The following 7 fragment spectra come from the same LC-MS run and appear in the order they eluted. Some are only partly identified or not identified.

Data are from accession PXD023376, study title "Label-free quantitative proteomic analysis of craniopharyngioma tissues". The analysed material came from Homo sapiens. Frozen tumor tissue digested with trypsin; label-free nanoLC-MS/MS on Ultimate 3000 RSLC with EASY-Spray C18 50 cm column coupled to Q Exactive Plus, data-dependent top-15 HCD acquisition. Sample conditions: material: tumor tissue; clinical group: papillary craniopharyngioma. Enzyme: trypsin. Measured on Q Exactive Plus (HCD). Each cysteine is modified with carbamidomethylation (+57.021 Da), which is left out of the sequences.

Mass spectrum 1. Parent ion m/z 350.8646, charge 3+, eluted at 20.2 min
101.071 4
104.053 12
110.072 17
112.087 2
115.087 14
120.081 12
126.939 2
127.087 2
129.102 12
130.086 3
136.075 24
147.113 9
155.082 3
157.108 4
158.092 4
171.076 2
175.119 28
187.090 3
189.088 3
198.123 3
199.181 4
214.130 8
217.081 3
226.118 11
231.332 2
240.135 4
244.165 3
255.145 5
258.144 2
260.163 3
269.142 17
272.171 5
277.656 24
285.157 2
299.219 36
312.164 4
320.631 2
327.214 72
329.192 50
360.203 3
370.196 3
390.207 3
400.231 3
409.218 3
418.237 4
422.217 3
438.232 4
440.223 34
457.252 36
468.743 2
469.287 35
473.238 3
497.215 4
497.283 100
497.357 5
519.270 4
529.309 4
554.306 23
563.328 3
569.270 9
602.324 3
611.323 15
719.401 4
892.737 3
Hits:
* RDPKHEIR, 50%
Annotation:
110.072	Imm-H
112.087	Imm-R-NH3
157.108	y1-H2O
158.092	y1-NH3
175.119	y1
269.142	y4-NH3++
277.656	y4++
469.287	a4
497.283	b4
554.306	y4

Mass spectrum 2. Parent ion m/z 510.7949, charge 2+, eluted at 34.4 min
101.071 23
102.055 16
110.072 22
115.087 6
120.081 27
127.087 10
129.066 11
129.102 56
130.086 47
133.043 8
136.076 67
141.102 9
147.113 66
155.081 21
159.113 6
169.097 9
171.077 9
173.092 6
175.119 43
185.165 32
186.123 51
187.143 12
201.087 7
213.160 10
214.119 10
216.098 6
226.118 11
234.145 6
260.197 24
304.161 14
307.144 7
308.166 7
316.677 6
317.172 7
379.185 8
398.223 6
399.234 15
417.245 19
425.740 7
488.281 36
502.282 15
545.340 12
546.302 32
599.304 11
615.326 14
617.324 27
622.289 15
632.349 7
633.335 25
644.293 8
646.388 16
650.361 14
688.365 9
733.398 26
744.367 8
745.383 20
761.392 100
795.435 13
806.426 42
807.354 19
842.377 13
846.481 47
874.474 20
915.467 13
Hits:
* RELFSQIK, 95%
Modifications: none; Molecular formula: C46H77N13O13; Monoisotopic mass: 1019.5764 Da; Matched intensity: 45%; Order not shown by the fragments: R1-L3
Annotation:
101.071	Imm-Q
102.055	Imm-E
120.081	Imm-F
129.102	y1-H2O
130.086	y1-NH3
147.113	y1
260.197	y2
308.166	b5-H2O++
317.172	b5++
399.234	b3
502.282	p-NH3++
546.302	b4
615.326	b5-H2O
633.335	b5
733.398	a6
744.367	b6-NH3
761.392	b6
846.481	a7
874.474	b7

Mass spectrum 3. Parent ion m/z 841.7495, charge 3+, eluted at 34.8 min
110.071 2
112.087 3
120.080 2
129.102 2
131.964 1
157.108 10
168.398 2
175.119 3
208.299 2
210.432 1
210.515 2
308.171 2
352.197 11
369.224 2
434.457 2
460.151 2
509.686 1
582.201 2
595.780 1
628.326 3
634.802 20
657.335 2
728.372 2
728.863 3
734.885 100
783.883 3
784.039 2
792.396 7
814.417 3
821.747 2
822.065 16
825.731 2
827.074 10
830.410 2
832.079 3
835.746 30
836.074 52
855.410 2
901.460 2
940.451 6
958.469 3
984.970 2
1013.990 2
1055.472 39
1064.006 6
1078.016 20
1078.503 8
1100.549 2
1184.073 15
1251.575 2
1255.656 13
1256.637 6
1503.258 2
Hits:
* RPSGTGTGPEDGRPSLGSPYGQPPR, 90%
Modifications: none; Molecular formula: C106H167N35O37; Monoisotopic mass: 2522.2262 Da; Matched intensity: 79%; Order not shown by the fragments: P2-T7, G8-E10, G12-R13, P14-L16, P19-G21
Annotation:
112.087	Imm-R-NH3
157.108	y1-H2O
175.119	y1
352.197	y3-NH3
369.224	y3
628.326	y12++
634.802	b13++
657.335	b7
734.885	y14++
783.883	y15-NH3++
792.396	y15++
814.417	y7
835.746	p-H2O+++
836.074	p-NH3+++
855.410	b18++
901.460	y8
940.451	b10
958.469	y9
1013.990	b21++
1055.472	b11
1078.016	b22++
1184.073	y24++
1251.575	b13-NH3
1255.656	y12

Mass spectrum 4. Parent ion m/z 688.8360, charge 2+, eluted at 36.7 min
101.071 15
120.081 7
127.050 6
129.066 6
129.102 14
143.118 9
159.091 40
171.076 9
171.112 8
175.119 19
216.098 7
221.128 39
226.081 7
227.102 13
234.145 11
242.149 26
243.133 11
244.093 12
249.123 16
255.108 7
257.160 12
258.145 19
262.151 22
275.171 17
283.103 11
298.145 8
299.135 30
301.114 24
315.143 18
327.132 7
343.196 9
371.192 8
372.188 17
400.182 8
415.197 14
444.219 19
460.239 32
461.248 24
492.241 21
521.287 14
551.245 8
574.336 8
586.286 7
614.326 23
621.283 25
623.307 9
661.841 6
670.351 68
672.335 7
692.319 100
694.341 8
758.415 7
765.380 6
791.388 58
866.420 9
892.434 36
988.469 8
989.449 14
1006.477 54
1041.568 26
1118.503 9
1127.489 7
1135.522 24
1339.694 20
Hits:
* QLENTISEMSPK, 90%
Modifications: none; Molecular formula: C57H97N15O22S; Monoisotopic mass: 1375.6653 Da; Matched intensity: 26%; Order not shown by the fragments: Q1-L2, I6-K12
Annotation:
101.071	a1
129.102	y1-H2O
242.149	b2
343.196	a3
371.192	b3
444.219	y4-H2O
586.286	b5
791.388	y7
892.434	y8
988.469	y9-H2O
989.449	y9-NH3
1006.477	y9
1118.503	y10-NH3
1135.522	y10

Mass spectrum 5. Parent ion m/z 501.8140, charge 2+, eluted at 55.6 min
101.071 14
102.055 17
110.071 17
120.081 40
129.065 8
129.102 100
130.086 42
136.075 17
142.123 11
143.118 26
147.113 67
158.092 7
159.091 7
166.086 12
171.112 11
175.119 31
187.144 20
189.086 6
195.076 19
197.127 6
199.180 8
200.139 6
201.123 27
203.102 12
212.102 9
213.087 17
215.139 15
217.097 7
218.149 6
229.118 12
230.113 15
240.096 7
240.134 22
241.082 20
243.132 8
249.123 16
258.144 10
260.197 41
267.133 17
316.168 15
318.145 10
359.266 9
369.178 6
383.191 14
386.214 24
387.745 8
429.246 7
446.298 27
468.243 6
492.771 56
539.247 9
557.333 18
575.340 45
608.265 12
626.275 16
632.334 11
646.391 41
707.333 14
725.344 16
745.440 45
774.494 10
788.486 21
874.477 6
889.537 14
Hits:
* ITSTLQVLK, 99%
Modifications: none; Molecular formula: C45H83N11O14; Monoisotopic mass: 1001.6121 Da; Matched intensity: 29%; Order not shown by the fragments: S3-Q6
Annotation:
101.071	Imm-Q
129.102	y1-H2O
130.086	y1-NH3
147.113	y1
187.144	a2
197.127	b2-H2O
215.139	b2
260.197	y2
359.266	y3
788.486	y7
889.537	y8

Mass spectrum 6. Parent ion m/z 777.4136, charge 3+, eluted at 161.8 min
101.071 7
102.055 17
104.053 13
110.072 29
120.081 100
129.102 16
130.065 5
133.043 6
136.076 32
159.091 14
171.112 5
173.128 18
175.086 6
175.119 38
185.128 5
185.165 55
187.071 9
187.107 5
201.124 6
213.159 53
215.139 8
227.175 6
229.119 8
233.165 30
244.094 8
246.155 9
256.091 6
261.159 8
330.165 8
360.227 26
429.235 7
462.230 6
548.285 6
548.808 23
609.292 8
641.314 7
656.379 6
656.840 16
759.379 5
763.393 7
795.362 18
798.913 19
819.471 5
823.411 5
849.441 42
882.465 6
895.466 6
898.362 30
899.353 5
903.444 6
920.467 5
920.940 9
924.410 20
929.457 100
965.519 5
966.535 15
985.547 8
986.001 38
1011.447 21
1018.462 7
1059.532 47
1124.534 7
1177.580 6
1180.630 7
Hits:
* VLFICTANVTDTIPEPLRDR, 99%
Modifications: only the fixed ones; Molecular formula: C102H168N28O32S; Monoisotopic mass: 2329.2100 Da; Matched intensity: 64%; Order not shown by the fragments: V1-L2, N8-V9, T10-D11, T12-I13, P14-E15, P16-D19
Annotation:
102.055	Imm-E
120.081	Imm-F
133.043	Imm-C(cam)
173.128	internal VT-CO
175.119	y1
185.165	a2
201.124	internal VT
213.159	b2
215.139	internal TI
233.165	internal LF-CO
261.159	internal LF
330.165	internal DTI
360.227	b3
548.808	y9++
656.379	y5
656.840	y11++
763.393	y13++
798.913	y14++
849.441	y15++
882.465	y7
920.467	y16-H2O++
920.940	y16-NH3++
929.457	y16++
986.001	y17++
1059.532	y18++

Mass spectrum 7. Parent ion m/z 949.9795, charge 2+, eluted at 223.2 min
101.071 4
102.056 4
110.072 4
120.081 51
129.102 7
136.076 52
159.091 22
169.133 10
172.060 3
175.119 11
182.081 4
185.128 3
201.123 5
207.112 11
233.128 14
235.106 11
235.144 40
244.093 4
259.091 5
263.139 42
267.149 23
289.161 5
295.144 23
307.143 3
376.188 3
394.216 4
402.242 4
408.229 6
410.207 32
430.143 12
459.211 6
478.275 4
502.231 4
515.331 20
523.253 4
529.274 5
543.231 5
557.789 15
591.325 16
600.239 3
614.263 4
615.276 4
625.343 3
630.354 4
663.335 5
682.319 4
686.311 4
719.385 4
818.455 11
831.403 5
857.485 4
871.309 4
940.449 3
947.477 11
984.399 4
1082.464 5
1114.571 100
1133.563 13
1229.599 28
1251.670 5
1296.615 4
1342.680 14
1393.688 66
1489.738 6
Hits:
* YVFFLDPCNLDLINR, 99%
Modifications: only the fixed ones; Molecular formula: C88H131N21O24S; Monoisotopic mass: 1897.9397 Da; Matched intensity: 61%; Order not shown by the fragments: Y1-V2, P7-C8, N9-L10
Annotation:
120.081	Imm-F
136.076	Imm-Y
175.119	y1
235.144	a2
263.139	b2
267.149	internal FF-CO
289.161	y2
295.144	internal FF
376.188	internal FLD
394.216	internal VFF
402.242	y3
408.229	internal FFL
410.207	b3
515.331	y4
523.253	internal FFLD
557.789	y9++
630.354	y5
663.335	y11-NH3++
857.485	y7
1114.571	y9
1229.599	y10
1342.680	y11
1489.738	y12